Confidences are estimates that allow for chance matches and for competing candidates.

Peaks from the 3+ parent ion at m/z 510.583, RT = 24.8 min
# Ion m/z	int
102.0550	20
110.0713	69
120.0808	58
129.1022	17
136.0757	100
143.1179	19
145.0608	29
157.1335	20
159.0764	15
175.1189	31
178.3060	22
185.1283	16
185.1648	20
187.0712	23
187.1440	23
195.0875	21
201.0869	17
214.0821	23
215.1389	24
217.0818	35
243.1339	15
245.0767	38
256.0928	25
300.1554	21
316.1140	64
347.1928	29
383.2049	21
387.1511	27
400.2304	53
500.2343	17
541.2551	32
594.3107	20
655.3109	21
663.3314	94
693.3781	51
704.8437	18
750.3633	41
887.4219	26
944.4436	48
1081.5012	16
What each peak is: 175.12 y1 +R; 693.38 y7; 347.19 y7^2; 214.08 b3-H2O; 102.06 E immonium; 110.07 H immonium; 120.08 F immonium
Putative peptide: SSGFTLEDPGVHAGR - 45%
Precursor neutral mass: 1528.727 Da

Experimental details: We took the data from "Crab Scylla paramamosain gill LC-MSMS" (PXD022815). The sample under study is from Scylla paramamosain. The digesting enzyme was trypsin. Fragmentation: HCD; instrument: Orbitrap Fusion Lumos.